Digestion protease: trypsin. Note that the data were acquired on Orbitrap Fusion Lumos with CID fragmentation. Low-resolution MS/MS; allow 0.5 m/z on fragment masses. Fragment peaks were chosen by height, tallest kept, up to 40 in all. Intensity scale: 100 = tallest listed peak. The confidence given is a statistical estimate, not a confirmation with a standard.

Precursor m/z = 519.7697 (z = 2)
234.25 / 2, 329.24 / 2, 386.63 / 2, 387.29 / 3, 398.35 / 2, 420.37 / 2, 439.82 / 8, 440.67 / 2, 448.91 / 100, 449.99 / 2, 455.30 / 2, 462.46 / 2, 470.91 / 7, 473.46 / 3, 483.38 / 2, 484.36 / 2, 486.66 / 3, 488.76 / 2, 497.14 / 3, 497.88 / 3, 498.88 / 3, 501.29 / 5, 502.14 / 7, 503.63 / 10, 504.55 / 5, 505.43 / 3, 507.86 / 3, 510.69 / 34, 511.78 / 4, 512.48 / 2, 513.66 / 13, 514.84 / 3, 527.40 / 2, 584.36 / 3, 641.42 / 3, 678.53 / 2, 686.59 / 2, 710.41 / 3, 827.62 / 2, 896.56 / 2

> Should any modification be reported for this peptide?
Modifications to report: none.

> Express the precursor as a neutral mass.
With 1.00728 as the proton mass, (m/z − 1.00728) × 2 = 1037.525 Da.

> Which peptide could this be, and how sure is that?
  AAPGTGGPTPGR (confident, 99%)

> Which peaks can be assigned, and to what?
329.24: y3, 448.91: y10^2, 455.30: b6, 510.69: parent-H2O^2, 512.48: b7, 527.40: y5, 584.36: y6, 641.42: y7, 710.41: b9

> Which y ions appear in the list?
y3, y5, y6, y7 and y10.

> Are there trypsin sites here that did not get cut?
It has none.

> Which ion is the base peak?
m/z 448.91 corresponds to y10^2, i.e. the last 10 residues (PGTGGPTPGR), charge 2+.

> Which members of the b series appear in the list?
b6, b7 and b9.